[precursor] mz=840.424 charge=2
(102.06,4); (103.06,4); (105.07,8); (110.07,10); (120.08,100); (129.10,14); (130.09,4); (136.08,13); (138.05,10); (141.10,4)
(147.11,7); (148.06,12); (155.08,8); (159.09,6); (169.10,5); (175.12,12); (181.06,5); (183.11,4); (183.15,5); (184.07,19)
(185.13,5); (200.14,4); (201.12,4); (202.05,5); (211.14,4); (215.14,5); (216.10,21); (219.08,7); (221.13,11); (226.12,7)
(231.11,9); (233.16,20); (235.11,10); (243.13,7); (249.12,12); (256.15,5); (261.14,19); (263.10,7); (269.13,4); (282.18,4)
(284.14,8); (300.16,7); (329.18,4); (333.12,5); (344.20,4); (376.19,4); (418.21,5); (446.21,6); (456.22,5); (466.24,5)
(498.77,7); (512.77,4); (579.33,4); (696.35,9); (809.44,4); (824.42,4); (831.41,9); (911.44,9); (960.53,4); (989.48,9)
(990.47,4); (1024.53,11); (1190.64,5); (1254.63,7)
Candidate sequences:
1. AM(ox)NILHTNLFTFLE | 99%
Calculated mass: 1678.8389 Da; Backbone bonds with an ion: 8 of 13; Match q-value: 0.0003; Residues whose order the peaks leave open: A1-M2, L5-H6, T7-N8, F10-F12
Peak assignments:
(102.06,4) <Imm-E>; (103.06,4) <unknown>; (105.07,8) <unknown>; (110.07,10) <Imm-H>; (120.08,100) <Imm-F>; (129.10,14) <unknown>; (130.09,4) <unknown>; (136.08,13) <unknown>; (138.05,10) <unknown>; (141.10,4) <unknown>
(147.11,7) <unknown>; (148.06,12) <y1>; (155.08,8) <b2-CH4SO>; (159.09,6) <unknown>; (169.10,5) <unknown>; (175.12,12) <unknown>; (181.06,5) <unknown>; (183.11,4) <unknown>; (183.15,5) <unknown>; (184.07,19) <unknown>
(185.13,5) <unknown>; (200.14,4) <unknown>; (201.12,4) <unknown>; (202.05,5) <unknown>; (211.14,4) <unknown>; (215.14,5) <unknown>; (216.10,21) <unknown>; (219.08,7) <b2>; (221.13,11) <unknown>; (226.12,7) <unknown>
(231.11,9) <unknown>; (233.16,20) <unknown>; (235.11,10) <unknown>; (243.13,7) <y2-H2O>; (249.12,12) <unknown>; (256.15,5) <unknown>; (261.14,19) <y2>; (263.10,7) <unknown>; (269.13,4) <b3-CH4SO>; (282.18,4) <unknown>
(284.14,8) <unknown>; (300.16,7) <unknown>; (329.18,4) <internal TNL>; (333.12,5) <b3>; (344.20,4) <unknown>; (376.19,4) <unknown>; (418.21,5) <a4>; (446.21,6) <b4>; (456.22,5) <b8^2+>; (466.24,5) <internal LHTN>
(498.77,7) <unknown>; (512.77,4) <b9^2+>; (579.33,4) <unknown>; (696.35,9) <b6>; (809.44,4) <unknown>; (824.42,4) <unknown>; (831.41,9) <precursor-H2O^2+>; (911.44,9) <b8>; (960.53,4) <b9-CH4SO>; (989.48,9) <unknown>
(990.47,4) <unknown>; (1024.53,11) <b9>; (1190.64,5) <unknown>; (1254.63,7) <b11-H2O>

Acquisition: Derived from Neurospora crassa. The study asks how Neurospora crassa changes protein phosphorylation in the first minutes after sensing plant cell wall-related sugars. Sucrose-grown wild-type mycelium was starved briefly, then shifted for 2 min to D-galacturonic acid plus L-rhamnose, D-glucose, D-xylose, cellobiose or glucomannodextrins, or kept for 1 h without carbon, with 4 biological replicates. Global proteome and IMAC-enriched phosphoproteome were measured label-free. Digest: trypsin. Instrument | Q Exactive.